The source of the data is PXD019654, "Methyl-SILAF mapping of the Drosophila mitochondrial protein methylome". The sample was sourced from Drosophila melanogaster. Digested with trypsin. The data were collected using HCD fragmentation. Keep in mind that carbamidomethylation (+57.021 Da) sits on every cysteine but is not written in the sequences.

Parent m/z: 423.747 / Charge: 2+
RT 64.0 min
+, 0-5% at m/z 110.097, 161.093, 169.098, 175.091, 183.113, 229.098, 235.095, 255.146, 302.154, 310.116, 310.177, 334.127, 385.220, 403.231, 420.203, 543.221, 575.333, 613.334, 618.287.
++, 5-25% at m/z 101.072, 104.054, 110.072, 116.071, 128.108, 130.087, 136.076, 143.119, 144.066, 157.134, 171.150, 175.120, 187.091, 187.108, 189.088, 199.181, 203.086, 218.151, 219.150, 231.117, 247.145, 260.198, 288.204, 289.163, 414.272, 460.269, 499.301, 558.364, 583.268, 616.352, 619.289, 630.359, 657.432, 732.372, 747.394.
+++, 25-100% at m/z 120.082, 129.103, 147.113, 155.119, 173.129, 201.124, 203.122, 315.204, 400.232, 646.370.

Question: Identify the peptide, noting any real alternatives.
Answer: TVFVGRPA [high]

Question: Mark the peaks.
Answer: a2 at 173.129, y6 at 646.370, immonium F at 120.082, b2 at 201.124, y4 at 400.232, y5 at 499.301, int. FVGR at 460.269, y2 at 187.108, y2-H2O at 169.098, b2-H2O at 183.113

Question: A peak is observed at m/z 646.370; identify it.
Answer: m/z: 646.370 | Ion: y6 | Description: the last 6 residues (FVGRPA), charge 1+

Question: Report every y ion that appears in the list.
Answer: y2, y4, y5 and y6.

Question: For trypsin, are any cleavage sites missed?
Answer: Missed sites: 0.

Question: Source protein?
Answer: (S)-2-hydroxy-acid oxidase (CG18003-RC, A1Z8D2), residues 341 to 348; the same sequence is also encoded elsewhere (other genes: 3).